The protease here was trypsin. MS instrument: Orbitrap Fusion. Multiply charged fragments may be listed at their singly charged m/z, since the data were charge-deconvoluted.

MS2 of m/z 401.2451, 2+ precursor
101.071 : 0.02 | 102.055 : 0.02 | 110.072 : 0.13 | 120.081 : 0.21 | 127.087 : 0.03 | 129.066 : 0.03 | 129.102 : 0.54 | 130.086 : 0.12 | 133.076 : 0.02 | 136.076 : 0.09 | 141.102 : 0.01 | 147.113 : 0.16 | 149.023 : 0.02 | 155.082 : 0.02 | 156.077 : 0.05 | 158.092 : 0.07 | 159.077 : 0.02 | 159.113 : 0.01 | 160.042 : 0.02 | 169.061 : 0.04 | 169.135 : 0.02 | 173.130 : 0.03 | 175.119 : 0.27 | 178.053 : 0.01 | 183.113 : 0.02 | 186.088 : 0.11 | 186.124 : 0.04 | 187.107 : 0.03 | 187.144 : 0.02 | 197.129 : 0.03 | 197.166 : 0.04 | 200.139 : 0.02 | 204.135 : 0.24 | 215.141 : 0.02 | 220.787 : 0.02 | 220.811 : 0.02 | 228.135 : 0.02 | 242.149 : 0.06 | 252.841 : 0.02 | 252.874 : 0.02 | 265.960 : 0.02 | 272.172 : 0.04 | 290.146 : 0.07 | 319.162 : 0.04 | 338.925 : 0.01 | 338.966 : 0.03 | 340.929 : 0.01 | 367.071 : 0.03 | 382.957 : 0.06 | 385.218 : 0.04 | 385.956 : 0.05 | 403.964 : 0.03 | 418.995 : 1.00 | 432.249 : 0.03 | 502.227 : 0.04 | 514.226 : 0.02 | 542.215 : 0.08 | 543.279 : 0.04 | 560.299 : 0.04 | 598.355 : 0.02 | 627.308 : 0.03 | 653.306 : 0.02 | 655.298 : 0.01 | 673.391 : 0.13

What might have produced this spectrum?
#1 KLQLDGK, confident, 99%

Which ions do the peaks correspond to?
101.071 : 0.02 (imm(Q)) | 102.055 : 0.02 (unknown) | 110.072 : 0.13 (unknown) | 120.081 : 0.21 (unknown) | 127.087 : 0.03 (unknown) | 129.066 : 0.03 (unknown) | 129.102 : 0.54 (y1-H2O) | 130.086 : 0.12 (y1-NH3) | 133.076 : 0.02 (unknown) | 136.076 : 0.09 (unknown) | 141.102 : 0.01 (unknown) | 147.113 : 0.16 (y1) | 149.023 : 0.02 (unknown) | 155.082 : 0.02 (unknown) | 156.077 : 0.05 (unknown) | 158.092 : 0.07 (unknown) | 159.077 : 0.02 (unknown) | 159.113 : 0.01 (unknown) | 160.042 : 0.02 (unknown) | 169.061 : 0.04 (unknown) | 169.135 : 0.02 (unknown) | 173.130 : 0.03 (unknown) | 175.119 : 0.27 (unknown) | 178.053 : 0.01 (unknown) | 183.113 : 0.02 (unknown) | 186.088 : 0.11 (unknown) | 186.124 : 0.04 (y2-H2O) | 187.107 : 0.03 (y2-NH3) | 187.144 : 0.02 (unknown) | 197.129 : 0.03 (unknown) | 197.166 : 0.04 (unknown) | 200.139 : 0.02 (unknown) | 204.135 : 0.24 (y2) | 215.141 : 0.02 (unknown) | 220.787 : 0.02 (unknown) | 220.811 : 0.02 (unknown) | 228.135 : 0.02 (unknown) | 242.149 : 0.06 (unknown) | 252.841 : 0.02 (unknown) | 252.874 : 0.02 (unknown) | 265.960 : 0.02 (unknown) | 272.172 : 0.04 (unknown) | 290.146 : 0.07 (unknown) | 319.162 : 0.04 (y3) | 338.925 : 0.01 (unknown) | 338.966 : 0.03 (unknown) | 340.929 : 0.01 (unknown) | 367.071 : 0.03 (unknown) | 382.957 : 0.06 (unknown) | 385.218 : 0.04 (unknown) | 385.956 : 0.05 (unknown) | 403.964 : 0.03 (unknown) | 418.995 : 1.00 (unknown) | 432.249 : 0.03 (y4) | 502.227 : 0.04 (unknown) | 514.226 : 0.02 (unknown) | 542.215 : 0.08 (unknown) | 543.279 : 0.04 (y5-NH3) | 560.299 : 0.04 (y5) | 598.355 : 0.02 (b5) | 627.308 : 0.03 (unknown) | 653.306 : 0.02 (unknown) | 655.298 : 0.01 (unknown) | 673.391 : 0.13 (y6)

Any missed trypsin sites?
Yes: after K1 (1 in all).

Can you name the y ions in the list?
y1, y2, y3, y4, y5 and y6.

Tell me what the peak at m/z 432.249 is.
The annotation at m/z 432.249 is y4, which stands for the last 4 residues (LDGK), charge 1+.